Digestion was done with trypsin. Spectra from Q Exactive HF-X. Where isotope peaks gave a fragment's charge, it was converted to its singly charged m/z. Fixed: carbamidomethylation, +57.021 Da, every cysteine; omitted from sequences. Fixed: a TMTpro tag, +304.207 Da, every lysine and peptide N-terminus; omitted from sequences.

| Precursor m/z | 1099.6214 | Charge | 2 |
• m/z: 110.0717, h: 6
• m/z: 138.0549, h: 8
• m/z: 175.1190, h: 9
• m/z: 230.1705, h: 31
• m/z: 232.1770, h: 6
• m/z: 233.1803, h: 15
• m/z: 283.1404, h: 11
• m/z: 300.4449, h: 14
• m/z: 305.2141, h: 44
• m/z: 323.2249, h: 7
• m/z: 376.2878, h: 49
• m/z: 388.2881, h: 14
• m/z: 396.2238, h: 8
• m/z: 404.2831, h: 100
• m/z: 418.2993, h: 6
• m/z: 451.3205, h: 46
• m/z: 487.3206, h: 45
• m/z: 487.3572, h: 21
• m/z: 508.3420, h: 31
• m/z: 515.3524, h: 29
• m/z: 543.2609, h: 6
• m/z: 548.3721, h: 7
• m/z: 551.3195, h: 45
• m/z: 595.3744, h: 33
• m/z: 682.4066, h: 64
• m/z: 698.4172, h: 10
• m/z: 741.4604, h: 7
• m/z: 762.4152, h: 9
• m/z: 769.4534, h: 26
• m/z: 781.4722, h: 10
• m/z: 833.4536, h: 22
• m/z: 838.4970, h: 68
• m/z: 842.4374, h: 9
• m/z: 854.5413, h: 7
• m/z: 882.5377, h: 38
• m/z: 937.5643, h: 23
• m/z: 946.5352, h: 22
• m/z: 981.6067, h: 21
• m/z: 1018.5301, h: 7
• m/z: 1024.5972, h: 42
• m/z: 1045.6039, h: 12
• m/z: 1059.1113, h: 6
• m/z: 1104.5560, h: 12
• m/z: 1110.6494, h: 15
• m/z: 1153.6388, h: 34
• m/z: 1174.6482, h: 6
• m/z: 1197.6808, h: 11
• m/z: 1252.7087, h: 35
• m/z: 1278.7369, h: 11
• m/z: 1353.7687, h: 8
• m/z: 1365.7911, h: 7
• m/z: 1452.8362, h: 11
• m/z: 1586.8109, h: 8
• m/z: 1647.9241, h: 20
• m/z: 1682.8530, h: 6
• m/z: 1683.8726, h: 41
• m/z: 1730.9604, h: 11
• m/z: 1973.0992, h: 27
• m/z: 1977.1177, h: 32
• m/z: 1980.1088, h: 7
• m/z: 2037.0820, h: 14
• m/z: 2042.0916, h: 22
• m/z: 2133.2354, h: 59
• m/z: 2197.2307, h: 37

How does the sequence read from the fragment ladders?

The neutral mass calculated from the precursor m/z 1099.6214 and charge 2+ is 2197.228 Da.

y ladder (C-terminus first), start = water + proton (19.018):
y1 451.3205: +432.3027 = K(+304.21)
y2 508.3420: +57.0215 = G
y3 595.3744: +87.0324 = S
y4 682.4066: +87.0322 = S
y5 781.4722: +99.0656 = V
y6 838.4970: +57.0248 = G
y7 937.5643: +99.0673 = V
y8 1024.5972: +87.0329 = S
y9 1153.6388: +129.0416 = a mass that would fit E
y10 1252.7087: +99.0699 = V
y11 1365.7911: +113.0824 = L/I
y? 1647.9241: +282.1330 = an unresolved gap
Whole peptide (MH+) minus the last y ion: 550.31 = perhaps M(+15.99) + V, after taking off the terminal +304.21 (order unknown)

Beginning at a proton (1.007), read the b ions from the N-terminus:
b1 404.2831: +403.2758 = V with the terminal +304.21
b2 551.3195: +147.0364 = M(+15.99)
b4 762.4152: +211.0957 = perhaps N + P (order unknown)
b5 833.4536: +71.0384 = A
b6 946.5352: +113.0816 = L/I
b7 1045.6039: +99.0687 = V
b8 1174.6482: +129.0443 = a mass that would fit E

That gives VM(ox)[211.0957]ALV[129.0443]SVGVSSGK; these steps do not settle the rest. L is written for L/I.

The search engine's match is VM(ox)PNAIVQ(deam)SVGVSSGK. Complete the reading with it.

PN weighs 211.096, for the gap of 211.0957.
Q(deam) weighs 129.043, for the gap of 129.0443.
The whole peptide comes to 2197.227 Da, against 2197.228 measured.

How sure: secure
Annotated peaks:
451.3205	y1
508.3420	y2
595.3744	y3
682.4066	y4
781.4722	y5
838.4970	y6
937.5643	y7
1024.5972	y8
1153.6388	y9
1252.7087	y10
1365.7911	y11
1647.9241	y14
404.2831	b1
551.3195	b2
762.4152	b4
833.4536	b5
946.5352	b6
1045.6039	b7
1174.6482	b8
1730.9604	y15-CH4SO
487.3206	b2-CH4SO
698.4172	b4-CH4SO
769.4534	b5-CH4SO
882.5377	b6-CH4SO
981.6067	b7-CH4SO
1110.6494	b8-CH4SO
1197.6808	b9-CH4SO
1353.7687	b11-CH4SO
1452.8362	b12-CH4SO
376.2878	a1
283.1404	internal PNA
396.2238	internal PNAI
305.2141	cleaved tag